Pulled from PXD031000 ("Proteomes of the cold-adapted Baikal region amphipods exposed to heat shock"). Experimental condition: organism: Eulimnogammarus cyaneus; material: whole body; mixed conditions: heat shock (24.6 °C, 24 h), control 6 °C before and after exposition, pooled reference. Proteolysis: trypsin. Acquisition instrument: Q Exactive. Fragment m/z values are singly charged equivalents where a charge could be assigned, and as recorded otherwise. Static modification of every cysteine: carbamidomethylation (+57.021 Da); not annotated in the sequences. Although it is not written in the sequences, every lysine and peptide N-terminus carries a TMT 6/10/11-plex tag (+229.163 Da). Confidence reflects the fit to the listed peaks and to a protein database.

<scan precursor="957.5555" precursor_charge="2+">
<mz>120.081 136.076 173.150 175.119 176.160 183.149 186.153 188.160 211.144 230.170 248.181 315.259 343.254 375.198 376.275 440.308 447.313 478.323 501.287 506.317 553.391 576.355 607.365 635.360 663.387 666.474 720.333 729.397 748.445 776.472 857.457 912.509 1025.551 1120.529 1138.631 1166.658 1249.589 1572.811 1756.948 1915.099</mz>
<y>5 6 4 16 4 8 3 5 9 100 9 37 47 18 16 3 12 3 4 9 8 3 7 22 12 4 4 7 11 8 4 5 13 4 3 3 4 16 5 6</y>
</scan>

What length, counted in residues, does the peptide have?
12 residues in total.

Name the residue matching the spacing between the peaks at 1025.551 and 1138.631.
The interval measures 113.080 and matches leucine or isoleucine (L/I), residue mass 113.084.

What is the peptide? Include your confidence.
LYELYNIITDAK
Confidence in the match: 99%
Next best: none

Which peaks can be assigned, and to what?
y1 376.275; y2 447.313; y4 663.387; y5 776.472; y8 1166.658; b1 343.254; b2 506.317; b3 635.360; b4 748.445; b6 1025.551; b7 1138.631; a1 315.259; a2 478.323; a3 607.365; immonium Y 136.076; whole tag 230.170

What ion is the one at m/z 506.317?
The signal at m/z 506.317 is annotated b2: the first 2 residues (LY), charge 1+.

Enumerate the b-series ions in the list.
b1, b2, b3, b4, b6 and b7.

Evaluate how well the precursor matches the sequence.
The theoretical value, m/z 957.5531, yields a relative error of +2.6 ppm.

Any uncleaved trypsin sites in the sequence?
Zero.